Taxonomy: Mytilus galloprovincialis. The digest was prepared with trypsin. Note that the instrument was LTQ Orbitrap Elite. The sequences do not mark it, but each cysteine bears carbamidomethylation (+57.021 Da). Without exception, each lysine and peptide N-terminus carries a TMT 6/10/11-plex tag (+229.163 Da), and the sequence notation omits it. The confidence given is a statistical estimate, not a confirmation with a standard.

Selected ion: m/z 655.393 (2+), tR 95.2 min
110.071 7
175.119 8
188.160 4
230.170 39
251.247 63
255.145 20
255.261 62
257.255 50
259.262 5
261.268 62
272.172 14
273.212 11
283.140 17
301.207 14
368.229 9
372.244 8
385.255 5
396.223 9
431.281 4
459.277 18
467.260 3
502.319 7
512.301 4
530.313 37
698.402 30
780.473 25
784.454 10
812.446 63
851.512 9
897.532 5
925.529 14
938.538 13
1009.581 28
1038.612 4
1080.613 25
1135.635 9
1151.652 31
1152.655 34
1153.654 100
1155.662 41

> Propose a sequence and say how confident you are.
AASAPANILPR
Est. probability: 99%

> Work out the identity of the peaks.
812.446 is b7, 230.170 is tag ion, 530.313 is b4, 698.402 is b6, 1009.581 is y10, 780.473 is y7, 255.145 is y2-NH3, 459.277 is b3, 283.140 is int(PAN), 301.207 is b1, 272.172 is y2, 925.529 is b8, 938.538 is y9, 273.212 is a1, 784.454 is a7, 396.223 is int(PANI), 368.229 is y3-NH3, 851.512 is y8, 175.119 is y1, 372.244 is b2, 502.319 is a4, 385.255 is y3, 897.532 is a8, 1038.612 is b9, 512.301 is b4-H2O, 431.281 is a3

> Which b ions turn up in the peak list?
b1, b2, b3, b4, b6, b7, b8 and b9.

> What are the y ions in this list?
y1, y2, y3, y7, y8, y9 and y10.

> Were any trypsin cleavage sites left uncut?
None present.

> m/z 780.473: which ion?
For m/z 780.473, the assignment is y7: the last 7 residues (PANILPR), charge 1+.